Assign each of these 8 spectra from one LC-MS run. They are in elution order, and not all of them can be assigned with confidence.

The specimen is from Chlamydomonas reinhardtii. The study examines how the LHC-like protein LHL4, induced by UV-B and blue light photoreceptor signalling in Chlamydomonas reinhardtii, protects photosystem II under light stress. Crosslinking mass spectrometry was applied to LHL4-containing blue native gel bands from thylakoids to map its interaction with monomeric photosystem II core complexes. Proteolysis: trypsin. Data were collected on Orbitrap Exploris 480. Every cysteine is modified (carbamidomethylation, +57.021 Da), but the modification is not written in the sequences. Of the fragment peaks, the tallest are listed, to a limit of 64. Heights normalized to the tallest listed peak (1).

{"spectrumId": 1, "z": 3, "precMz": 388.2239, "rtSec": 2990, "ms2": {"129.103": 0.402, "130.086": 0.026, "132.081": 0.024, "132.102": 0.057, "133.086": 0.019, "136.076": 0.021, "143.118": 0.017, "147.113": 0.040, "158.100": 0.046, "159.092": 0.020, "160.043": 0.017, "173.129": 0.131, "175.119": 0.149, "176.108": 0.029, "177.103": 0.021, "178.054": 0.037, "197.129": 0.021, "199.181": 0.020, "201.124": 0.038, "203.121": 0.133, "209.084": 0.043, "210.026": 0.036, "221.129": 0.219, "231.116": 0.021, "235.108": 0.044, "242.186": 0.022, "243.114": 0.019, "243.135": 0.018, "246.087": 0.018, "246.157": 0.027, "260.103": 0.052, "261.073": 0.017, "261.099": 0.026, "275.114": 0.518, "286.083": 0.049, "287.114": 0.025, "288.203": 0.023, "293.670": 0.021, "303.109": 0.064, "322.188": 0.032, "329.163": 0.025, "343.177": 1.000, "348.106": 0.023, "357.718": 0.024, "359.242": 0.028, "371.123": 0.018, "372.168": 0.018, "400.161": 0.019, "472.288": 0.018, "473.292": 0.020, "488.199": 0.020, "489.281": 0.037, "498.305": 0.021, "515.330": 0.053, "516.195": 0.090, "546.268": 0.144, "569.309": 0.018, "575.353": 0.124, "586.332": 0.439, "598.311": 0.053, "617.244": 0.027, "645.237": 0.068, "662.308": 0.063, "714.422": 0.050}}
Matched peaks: 175.119 -> y(1), 221.129 -> a(2), 231.116 -> b(2)-H2O, 293.670 -> y(5)²⁺, 357.718 -> y(6)²⁺, 489.281 -> y(4), 569.309 -> y(5)-NH3, 586.332 -> y(5), 714.422 -> y(6)
Top candidate: TFSLKPSLNR (0.50)

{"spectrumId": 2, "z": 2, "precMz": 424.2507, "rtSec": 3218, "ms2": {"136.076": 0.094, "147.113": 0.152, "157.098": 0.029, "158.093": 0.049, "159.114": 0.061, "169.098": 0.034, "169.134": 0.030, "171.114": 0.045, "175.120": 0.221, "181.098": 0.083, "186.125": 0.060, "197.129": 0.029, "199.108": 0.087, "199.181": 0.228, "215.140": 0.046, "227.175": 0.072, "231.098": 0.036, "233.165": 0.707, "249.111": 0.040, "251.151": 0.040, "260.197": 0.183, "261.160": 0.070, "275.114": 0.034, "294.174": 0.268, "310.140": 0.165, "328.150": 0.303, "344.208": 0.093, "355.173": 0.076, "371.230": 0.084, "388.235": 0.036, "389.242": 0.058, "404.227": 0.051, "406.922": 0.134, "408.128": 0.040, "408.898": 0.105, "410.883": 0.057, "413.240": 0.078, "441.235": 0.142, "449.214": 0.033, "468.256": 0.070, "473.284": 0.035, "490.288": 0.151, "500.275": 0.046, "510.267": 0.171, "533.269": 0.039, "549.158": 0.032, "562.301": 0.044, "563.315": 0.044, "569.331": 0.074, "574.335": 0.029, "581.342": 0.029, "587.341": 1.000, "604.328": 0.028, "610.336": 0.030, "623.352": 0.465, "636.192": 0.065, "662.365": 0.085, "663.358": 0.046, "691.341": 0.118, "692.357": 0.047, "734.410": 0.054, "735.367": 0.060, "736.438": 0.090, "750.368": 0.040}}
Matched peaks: 147.113 -> y(1), 233.165 -> a(2), 260.197 -> y(2), 261.160 -> b(2), 294.174 -> y(5)²⁺, 310.140 -> internal-PTE-H2O, 328.150 -> internal-PTE, 371.230 -> y(3)-H2O, 389.242 -> y(3), 441.235 -> internal-PTEI, 490.288 -> y(4), 569.331 -> y(5)-H2O, 587.341 -> y(5), 734.410 -> y(6)
Top candidate: LFPTEIK (0.95)
Theoretical neutral mass: 846.4851 Da
Cleavages seen: 6 of 6
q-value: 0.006
Protein match: Phytoene dehydrogenase (PDS, Q6J213)
Position in protein: 446-452

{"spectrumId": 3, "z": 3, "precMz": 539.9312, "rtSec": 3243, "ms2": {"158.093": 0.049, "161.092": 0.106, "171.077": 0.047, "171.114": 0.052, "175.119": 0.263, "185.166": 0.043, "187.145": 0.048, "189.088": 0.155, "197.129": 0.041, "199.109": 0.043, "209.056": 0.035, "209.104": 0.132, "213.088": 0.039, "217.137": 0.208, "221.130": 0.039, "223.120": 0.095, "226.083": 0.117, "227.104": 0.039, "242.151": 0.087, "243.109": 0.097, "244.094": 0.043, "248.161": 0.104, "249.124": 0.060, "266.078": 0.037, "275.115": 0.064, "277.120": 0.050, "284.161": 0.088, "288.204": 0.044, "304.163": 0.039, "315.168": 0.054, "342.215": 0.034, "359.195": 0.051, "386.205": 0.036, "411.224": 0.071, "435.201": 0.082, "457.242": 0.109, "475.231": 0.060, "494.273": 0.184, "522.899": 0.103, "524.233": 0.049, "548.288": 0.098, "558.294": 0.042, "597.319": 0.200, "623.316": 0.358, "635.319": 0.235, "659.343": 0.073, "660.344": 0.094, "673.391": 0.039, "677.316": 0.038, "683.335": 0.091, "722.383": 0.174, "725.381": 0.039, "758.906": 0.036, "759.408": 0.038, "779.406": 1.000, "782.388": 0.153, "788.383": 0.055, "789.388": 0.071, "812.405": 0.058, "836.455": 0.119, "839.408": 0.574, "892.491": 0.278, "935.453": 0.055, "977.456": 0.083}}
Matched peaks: none made
Top candidate: no peptide assigned

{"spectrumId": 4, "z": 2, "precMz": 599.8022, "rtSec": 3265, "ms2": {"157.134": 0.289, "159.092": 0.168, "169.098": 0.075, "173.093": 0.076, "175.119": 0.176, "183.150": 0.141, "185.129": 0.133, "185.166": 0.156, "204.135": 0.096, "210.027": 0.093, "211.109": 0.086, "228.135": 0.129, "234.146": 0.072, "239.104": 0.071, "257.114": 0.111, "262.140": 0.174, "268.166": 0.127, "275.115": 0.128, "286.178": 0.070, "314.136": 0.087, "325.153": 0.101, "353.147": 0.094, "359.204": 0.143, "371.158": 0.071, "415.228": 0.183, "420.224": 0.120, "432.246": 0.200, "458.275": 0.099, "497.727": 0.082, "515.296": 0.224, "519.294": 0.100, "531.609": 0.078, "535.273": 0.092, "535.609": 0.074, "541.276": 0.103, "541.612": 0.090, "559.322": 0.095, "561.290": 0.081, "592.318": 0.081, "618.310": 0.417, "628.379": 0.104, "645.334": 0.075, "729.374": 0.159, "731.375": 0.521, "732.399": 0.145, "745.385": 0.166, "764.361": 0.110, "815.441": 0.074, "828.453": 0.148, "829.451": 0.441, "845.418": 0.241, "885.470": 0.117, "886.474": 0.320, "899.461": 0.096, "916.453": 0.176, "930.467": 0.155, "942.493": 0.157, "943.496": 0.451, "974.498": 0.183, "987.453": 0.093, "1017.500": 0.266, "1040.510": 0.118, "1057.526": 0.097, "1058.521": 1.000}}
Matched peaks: none made
Top candidate: no reliable match

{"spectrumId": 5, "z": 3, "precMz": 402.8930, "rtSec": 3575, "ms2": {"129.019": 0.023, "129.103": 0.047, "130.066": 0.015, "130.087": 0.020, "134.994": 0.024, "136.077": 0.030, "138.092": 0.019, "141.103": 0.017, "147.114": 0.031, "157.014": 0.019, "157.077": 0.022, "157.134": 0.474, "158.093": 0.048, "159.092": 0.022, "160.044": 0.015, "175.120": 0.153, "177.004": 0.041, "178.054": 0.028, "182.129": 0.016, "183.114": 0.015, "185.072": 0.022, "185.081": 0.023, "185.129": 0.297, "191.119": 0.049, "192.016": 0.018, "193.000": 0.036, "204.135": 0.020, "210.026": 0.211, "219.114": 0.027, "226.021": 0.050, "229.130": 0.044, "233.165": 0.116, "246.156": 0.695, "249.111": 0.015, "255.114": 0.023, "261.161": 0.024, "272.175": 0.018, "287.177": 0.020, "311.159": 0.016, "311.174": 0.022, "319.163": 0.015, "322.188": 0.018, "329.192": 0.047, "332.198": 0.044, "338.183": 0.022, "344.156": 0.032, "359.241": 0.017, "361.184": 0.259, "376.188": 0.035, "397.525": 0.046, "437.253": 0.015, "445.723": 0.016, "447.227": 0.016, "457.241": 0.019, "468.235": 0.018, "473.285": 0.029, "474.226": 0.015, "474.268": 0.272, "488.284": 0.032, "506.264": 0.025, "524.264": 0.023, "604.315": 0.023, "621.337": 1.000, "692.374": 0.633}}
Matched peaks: none made
Top candidate: not identified

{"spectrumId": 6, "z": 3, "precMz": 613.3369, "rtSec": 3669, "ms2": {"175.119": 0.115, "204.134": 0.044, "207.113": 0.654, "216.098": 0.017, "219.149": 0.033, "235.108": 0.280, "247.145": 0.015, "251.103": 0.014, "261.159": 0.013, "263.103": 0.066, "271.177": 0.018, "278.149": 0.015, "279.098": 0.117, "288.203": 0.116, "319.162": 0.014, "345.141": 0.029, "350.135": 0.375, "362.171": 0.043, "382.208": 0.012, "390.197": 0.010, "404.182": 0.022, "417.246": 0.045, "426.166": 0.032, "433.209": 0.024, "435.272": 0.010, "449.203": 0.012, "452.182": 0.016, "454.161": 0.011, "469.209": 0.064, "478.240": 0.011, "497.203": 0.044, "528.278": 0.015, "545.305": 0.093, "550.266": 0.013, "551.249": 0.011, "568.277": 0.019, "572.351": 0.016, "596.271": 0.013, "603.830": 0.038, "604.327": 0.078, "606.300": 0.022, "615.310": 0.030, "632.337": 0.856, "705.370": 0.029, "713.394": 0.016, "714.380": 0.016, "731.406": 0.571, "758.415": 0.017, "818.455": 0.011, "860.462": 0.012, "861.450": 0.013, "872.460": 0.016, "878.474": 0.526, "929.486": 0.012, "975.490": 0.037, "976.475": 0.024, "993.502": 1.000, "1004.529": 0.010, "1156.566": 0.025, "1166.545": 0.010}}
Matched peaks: 175.119 -> y(1), 271.177 -> y(2)-NH3, 288.203 -> y(2), 572.351 -> y(5), 758.415 -> y(7), 872.460 -> y(8), 878.474 -> b(10)-NH3
Top candidate: LAAQVQAAAAANGEANVLR (0.45)
Another precursor seems to contribute: AYDFVSQEIR/2 at m/z 614.30, with 235.108 -> b(2), 350.135 -> b(3), 417.246 -> y(3), 497.203 -> b(4), 545.305 -> y(4), 596.271 -> b(5), 632.337 -> y(5), 731.406 -> y(6), 993.502 -> y(8), 1156.566 -> y(9)

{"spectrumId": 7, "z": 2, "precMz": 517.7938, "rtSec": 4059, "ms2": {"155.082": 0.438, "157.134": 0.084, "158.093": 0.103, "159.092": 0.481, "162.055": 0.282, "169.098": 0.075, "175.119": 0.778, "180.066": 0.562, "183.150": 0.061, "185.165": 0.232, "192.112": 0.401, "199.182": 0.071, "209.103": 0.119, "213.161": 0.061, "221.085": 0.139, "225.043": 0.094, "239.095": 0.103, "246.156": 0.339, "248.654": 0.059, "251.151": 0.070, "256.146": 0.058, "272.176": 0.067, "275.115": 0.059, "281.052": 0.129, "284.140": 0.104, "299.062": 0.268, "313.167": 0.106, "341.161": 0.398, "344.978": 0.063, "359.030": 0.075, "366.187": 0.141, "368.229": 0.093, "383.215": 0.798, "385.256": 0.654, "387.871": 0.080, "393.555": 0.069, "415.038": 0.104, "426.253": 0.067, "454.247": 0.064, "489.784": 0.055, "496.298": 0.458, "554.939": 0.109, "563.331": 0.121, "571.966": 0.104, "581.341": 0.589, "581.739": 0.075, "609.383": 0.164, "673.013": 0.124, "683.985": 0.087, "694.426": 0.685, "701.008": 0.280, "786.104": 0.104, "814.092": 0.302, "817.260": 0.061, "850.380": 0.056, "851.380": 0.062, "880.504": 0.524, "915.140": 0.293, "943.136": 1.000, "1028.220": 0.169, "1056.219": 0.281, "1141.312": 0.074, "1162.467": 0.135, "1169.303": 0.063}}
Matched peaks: none made
Top candidate: none found

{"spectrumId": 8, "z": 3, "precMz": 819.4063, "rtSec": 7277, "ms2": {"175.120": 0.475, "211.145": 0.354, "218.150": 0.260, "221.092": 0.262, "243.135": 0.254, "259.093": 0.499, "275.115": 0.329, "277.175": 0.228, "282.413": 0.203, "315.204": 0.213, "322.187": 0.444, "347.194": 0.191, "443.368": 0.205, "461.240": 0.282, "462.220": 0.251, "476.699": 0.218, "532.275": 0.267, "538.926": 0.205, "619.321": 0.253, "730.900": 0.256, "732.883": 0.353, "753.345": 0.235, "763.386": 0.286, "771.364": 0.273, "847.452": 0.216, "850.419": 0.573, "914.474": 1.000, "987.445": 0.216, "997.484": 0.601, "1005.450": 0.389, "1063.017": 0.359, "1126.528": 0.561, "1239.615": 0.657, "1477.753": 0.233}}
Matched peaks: 218.150 -> y(2), 243.135 -> internal-LE, 259.093 -> b(2), 347.194 -> y(3), 462.220 -> y(4), 753.345 -> b(7)-H2O, 763.386 -> y(7), 850.419 -> y(8), 987.445 -> b(9)-H2O, 997.484 -> y(9), 1005.450 -> b(9), 1126.528 -> y(10), 1239.615 -> y(11)
Top candidate: EEVIDNAYALVLEFSSTLDEAK (0.99)
Theoretical neutral mass: 2455.2006 Da
Cleavages seen: 10 of 21
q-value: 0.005
Protein match: Thylakoid membrane protein (CHLRE_16g665250v5, A8JF87)
Position in protein: 193-214